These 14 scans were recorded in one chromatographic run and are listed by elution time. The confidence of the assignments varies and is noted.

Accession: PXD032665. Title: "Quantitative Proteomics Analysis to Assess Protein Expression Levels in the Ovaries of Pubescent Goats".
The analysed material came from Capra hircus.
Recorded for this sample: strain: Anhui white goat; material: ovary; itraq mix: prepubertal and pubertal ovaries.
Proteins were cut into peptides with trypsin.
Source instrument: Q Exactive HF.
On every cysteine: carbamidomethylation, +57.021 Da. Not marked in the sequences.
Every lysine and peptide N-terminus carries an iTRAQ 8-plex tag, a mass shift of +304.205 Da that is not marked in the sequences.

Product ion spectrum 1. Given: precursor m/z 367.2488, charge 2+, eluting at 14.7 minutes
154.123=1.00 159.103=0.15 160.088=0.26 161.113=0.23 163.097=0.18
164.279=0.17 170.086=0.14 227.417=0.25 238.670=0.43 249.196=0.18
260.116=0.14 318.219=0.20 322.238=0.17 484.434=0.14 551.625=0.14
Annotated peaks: -
Likeliest peptide: unidentified

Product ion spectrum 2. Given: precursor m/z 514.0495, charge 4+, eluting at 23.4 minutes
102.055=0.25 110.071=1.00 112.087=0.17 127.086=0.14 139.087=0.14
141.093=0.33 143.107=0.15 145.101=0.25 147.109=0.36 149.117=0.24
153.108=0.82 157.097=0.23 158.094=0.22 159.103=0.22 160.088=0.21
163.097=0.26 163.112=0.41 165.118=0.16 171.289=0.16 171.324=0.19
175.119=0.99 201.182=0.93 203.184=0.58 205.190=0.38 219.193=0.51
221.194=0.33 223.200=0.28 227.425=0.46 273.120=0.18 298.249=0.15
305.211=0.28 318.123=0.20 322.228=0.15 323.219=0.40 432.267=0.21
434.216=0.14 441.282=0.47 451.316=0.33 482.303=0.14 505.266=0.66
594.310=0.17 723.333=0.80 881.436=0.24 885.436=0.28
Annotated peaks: -
Likeliest peptide: unassigned

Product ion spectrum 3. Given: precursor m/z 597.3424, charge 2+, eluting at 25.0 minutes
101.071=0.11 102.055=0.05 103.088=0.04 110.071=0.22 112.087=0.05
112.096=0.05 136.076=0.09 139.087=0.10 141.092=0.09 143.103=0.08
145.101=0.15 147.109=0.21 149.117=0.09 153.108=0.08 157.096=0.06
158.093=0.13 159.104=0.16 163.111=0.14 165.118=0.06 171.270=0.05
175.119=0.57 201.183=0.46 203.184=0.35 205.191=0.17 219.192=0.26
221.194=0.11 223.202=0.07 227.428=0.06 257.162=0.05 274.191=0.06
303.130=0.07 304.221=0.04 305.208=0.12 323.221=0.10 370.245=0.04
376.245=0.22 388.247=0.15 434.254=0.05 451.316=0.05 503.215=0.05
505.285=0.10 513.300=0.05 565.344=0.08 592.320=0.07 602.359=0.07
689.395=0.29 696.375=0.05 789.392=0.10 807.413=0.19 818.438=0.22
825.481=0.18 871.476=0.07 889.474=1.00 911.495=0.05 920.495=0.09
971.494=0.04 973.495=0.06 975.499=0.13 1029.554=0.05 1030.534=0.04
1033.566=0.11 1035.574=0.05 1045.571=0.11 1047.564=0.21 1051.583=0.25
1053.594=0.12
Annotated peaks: 175.119 -> y1; 274.191 -> y2; 602.359 -> y5; 689.395 -> y6; 818.438 -> y7; 376.245 -> b1; 505.285 -> b2; 592.320 -> b3; 807.413 -> b5; 920.495 -> b6; 158.093 -> y1-NH3; 257.162 -> y2-NH3; 370.245 -> y3-NH3; 789.392 -> b5-H2O; 303.130 -> internal SSQ; 101.071 -> imm. Q; 102.055 -> imm. E; 112.087 -> imm. R-NH3
Likeliest peptide: AESSQLVR [0.85]

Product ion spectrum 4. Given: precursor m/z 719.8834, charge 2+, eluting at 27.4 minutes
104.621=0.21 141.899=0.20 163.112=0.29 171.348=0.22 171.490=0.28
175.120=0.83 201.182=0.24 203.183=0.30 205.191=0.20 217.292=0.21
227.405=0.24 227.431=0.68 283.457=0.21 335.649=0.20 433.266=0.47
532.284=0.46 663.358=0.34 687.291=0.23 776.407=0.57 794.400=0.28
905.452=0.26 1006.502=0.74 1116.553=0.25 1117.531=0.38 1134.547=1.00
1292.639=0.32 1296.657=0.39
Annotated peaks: 175.120 -> y1; 532.284 -> y4; 776.407 -> y6; 905.452 -> y7; 1006.502 -> y8; 433.266 -> b1; 663.358 -> b3; 794.400 -> b4
Likeliest peptide: QTEMLTQQR [0.90]

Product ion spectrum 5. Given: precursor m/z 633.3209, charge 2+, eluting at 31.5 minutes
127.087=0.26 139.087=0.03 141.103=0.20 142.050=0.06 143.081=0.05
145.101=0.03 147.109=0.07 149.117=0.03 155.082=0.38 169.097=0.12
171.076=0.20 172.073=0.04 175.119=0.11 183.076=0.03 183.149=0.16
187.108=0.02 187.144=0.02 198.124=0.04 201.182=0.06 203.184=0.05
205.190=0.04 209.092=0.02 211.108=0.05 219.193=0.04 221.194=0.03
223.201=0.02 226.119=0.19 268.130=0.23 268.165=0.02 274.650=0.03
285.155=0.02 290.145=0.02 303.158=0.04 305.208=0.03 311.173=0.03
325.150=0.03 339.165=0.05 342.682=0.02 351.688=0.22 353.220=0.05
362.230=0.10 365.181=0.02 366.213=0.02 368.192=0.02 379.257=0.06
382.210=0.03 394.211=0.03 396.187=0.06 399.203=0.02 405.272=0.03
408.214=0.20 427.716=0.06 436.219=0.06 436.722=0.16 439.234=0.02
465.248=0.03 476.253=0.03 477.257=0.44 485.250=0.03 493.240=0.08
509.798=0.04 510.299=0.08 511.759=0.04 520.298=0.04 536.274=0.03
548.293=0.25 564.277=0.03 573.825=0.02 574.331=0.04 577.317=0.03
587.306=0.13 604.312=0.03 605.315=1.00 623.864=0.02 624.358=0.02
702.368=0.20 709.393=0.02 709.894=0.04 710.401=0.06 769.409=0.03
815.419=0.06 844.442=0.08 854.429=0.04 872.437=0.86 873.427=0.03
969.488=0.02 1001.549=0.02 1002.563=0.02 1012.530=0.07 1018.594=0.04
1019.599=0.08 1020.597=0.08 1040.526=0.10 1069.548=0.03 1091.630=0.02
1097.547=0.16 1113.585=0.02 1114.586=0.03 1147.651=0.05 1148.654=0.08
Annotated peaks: -
Likeliest peptide: no reliable match

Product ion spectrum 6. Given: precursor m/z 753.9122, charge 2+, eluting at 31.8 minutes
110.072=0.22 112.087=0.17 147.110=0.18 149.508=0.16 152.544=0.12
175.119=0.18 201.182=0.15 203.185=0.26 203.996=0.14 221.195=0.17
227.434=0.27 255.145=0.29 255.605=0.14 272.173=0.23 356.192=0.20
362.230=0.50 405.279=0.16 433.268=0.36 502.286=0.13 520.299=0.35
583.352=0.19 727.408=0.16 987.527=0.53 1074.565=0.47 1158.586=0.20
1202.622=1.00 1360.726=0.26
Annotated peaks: 175.119 -> y1; 272.173 -> y2; 583.352 -> y5; 727.408 -> y7; 987.527 -> y9; 1074.565 -> y10; 362.230 -> b1; 433.268 -> b2; 520.299 -> b3; 255.145 -> y2-NH3; 356.192 -> y3-NH3; 502.286 -> b3-H2O; 405.279 -> a2; 112.087 -> imm. R-NH3
Likeliest peptide: GASPYGSPITPR [0.95]

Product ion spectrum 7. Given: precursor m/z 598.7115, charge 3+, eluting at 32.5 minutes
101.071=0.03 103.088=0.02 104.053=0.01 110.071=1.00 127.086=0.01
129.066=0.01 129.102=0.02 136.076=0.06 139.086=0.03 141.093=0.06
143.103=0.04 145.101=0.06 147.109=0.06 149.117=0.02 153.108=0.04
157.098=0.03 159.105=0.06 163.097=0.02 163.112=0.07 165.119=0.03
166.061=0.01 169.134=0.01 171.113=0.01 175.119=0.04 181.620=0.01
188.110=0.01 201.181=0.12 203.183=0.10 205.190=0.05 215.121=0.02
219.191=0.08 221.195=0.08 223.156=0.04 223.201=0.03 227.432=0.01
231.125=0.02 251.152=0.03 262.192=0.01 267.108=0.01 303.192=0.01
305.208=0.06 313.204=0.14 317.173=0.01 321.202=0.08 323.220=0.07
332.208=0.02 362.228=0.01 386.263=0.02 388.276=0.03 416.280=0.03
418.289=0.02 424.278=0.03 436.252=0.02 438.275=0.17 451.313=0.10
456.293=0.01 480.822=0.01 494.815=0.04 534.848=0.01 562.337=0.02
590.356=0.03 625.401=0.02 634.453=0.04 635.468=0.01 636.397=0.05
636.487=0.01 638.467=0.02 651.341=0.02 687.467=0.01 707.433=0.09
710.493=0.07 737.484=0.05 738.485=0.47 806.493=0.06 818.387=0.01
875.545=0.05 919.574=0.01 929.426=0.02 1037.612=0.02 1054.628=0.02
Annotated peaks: -
Likeliest peptide: none found

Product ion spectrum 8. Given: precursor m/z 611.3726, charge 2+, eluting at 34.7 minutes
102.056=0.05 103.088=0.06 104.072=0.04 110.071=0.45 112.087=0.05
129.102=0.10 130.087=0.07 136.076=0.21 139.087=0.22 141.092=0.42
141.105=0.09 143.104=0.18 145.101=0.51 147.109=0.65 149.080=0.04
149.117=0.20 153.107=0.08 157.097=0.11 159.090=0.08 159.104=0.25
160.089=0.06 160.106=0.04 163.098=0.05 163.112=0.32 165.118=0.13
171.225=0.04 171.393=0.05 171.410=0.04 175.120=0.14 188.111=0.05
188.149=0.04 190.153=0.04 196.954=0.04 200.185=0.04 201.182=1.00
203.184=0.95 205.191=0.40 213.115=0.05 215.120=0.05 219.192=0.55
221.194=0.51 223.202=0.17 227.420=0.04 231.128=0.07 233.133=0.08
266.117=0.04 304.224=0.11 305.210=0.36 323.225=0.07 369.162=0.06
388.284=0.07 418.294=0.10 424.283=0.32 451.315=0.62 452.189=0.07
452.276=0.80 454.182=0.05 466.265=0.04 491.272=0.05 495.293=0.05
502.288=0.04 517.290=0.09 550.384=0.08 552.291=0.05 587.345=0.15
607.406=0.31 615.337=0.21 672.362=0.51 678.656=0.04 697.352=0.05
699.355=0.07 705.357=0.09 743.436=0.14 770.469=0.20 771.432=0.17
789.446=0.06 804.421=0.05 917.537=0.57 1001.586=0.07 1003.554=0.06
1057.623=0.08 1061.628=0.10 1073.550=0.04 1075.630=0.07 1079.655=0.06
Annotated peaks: -
Likeliest peptide: no reliable match

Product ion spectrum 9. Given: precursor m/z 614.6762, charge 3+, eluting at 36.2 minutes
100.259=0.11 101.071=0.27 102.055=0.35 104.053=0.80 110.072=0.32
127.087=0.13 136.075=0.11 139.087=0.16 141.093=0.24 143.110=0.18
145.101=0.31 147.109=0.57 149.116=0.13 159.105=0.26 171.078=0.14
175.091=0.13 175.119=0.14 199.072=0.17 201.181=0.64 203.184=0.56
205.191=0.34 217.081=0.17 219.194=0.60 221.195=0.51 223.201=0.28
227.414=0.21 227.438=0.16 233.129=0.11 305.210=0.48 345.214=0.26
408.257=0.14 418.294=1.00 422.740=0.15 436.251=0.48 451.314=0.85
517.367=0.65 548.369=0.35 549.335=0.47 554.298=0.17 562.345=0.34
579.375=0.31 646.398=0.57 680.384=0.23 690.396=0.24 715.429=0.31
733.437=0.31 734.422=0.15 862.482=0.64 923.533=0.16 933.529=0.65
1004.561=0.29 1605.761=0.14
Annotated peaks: 451.314 -> y1; 579.375 -> y2; 418.294 -> b1; 517.367 -> b2; 646.398 -> b3; 733.437 -> b4; 862.482 -> b5; 933.529 -> b6; 1004.561 -> b7; 562.345 -> y2-NH3; 690.396 -> y3-NH3; 715.429 -> b4-H2O; 101.071 -> imm. Q; 102.055 -> imm. E; 104.053 -> imm. M; 305.210 -> intact tag
Likeliest peptide: LVESEAAMQQK [0.99]

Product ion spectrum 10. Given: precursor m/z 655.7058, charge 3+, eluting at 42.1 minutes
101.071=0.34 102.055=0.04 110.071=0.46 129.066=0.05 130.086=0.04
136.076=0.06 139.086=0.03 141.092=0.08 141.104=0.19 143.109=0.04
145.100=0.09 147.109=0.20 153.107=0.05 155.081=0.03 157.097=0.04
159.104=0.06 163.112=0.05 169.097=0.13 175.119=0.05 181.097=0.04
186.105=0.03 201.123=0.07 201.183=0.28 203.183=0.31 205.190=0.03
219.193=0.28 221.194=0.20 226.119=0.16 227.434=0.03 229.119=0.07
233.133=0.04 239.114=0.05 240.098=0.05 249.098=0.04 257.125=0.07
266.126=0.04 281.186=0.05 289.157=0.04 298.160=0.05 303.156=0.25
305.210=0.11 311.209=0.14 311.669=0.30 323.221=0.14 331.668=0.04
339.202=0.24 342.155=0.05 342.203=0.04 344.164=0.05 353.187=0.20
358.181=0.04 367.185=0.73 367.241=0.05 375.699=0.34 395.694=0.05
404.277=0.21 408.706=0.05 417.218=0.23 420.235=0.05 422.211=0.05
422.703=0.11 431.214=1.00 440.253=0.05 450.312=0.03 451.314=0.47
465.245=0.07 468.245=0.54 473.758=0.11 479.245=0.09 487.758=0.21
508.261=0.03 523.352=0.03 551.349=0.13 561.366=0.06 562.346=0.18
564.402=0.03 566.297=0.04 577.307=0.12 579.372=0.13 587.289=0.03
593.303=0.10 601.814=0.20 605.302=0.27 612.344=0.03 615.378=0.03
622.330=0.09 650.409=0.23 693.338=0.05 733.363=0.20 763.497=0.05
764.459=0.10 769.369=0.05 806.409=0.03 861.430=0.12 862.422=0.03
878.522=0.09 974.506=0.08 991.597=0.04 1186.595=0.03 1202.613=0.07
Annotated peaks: -
Likeliest peptide: no peptide assigned

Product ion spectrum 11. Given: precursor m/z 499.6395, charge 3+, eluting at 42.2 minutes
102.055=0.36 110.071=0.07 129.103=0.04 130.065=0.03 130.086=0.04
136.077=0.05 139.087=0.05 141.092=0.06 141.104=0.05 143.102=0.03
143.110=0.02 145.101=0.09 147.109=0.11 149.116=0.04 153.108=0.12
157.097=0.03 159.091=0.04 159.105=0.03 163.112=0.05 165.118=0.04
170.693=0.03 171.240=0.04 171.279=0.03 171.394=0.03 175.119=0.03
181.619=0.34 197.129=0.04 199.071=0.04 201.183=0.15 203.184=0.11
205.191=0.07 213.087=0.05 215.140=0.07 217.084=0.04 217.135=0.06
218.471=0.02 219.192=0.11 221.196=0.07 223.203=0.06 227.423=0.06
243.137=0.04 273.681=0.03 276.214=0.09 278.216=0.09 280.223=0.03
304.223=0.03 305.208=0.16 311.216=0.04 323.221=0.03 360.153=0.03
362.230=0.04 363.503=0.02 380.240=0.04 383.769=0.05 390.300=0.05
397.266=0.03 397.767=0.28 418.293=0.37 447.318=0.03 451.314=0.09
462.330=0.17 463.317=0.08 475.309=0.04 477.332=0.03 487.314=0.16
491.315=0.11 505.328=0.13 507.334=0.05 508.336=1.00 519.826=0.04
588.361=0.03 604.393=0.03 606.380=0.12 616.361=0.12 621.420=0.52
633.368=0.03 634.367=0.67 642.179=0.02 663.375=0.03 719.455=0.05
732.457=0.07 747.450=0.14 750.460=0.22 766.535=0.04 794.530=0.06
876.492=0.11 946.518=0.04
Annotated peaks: 451.314 -> y1; 508.336 -> y2; 621.420 -> y3; 311.216 -> y3²⁺; 750.460 -> y4; 418.293 -> b1; 634.367 -> b3; 747.450 -> b4; 876.492 -> b5; 604.393 -> y3-NH3; 732.457 -> y4-H2O; 616.361 -> b3-H2O; 390.300 -> a1; 719.455 -> a4; 102.055 -> imm. E; 305.208 -> intact tag
Likeliest peptide: LTDLELGK [0.85]

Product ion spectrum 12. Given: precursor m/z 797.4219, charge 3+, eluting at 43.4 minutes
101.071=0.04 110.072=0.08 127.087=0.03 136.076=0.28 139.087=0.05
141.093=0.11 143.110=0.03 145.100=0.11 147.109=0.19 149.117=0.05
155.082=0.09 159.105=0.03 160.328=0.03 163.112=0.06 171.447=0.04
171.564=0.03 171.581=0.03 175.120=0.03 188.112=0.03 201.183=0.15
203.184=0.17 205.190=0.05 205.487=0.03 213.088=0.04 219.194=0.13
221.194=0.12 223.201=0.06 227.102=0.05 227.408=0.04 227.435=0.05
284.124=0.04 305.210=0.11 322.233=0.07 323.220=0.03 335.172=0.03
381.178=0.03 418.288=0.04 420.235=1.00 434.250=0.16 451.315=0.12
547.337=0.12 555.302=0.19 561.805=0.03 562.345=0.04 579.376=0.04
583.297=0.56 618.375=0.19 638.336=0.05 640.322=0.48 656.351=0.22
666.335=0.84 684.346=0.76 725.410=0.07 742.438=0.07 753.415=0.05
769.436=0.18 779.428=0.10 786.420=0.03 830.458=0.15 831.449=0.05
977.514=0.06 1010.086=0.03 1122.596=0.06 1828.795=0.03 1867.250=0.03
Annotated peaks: 451.315 -> y1; 579.376 -> y2; 742.438 -> y3; 1122.596 -> y7; 561.805 -> y7²⁺; 434.250 -> b1; 547.337 -> b2; 618.375 -> b3; 830.458 -> b5; 977.514 -> b6; 562.345 -> y2-NH3; 725.410 -> y3-NH3; 101.071 -> imm. Q; 136.076 -> imm. Y; 305.210 -> intact tag
Likeliest peptide: ELAPDFYQPGPEYQK [0.95]

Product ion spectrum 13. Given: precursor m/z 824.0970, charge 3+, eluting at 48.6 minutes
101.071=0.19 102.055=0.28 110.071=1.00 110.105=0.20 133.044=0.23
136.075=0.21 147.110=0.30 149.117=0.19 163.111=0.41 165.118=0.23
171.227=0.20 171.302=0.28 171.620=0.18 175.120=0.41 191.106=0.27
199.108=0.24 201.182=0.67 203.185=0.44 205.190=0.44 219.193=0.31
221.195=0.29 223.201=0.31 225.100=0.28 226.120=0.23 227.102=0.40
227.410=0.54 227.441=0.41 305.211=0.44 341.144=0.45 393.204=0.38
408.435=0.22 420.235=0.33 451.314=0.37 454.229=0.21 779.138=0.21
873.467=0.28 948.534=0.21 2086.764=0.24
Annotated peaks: -
Likeliest peptide: none found

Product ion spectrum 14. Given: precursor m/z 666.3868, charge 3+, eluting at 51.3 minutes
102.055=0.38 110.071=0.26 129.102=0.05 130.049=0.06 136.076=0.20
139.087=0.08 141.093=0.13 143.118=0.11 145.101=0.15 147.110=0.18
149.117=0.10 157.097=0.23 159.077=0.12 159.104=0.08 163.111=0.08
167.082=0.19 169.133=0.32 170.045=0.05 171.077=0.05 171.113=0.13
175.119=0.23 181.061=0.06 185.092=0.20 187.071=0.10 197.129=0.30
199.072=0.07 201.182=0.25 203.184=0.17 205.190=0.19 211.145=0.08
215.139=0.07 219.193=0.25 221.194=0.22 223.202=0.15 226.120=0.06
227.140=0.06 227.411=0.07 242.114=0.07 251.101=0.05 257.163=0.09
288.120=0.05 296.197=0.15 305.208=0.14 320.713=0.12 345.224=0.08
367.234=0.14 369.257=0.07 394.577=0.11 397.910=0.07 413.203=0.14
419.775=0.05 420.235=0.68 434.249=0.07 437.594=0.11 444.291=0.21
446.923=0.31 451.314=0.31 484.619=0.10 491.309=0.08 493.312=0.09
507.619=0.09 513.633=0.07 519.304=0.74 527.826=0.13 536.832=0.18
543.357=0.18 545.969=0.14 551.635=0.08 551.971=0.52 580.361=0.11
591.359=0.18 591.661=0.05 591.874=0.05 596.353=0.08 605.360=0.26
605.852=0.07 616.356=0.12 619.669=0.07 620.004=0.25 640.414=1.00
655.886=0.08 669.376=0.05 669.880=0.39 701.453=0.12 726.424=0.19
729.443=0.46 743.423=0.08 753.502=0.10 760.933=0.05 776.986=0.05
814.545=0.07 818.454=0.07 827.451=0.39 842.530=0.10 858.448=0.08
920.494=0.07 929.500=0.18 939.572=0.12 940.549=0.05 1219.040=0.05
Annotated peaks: 451.314 -> y1; 580.361 -> y2; 743.423 -> y3; 858.448 -> y4; 420.235 -> b1; 519.304 -> b2; 616.356 -> b3; 729.443 -> b4; 842.530 -> b5; 939.572 -> b6; 491.309 -> a2; 102.055 -> imm. E; 136.076 -> imm. Y
Likeliest peptide: DVPLLPSLDYEK [0.95]
Looks chimeric with: KTFSHELSDFGLESTTGEIPVVAVR/5 at m/z 666.36, with 175.119 -> y1; 345.224 -> y3; 444.291 -> y4; 543.357 -> y5; 640.414 -> y6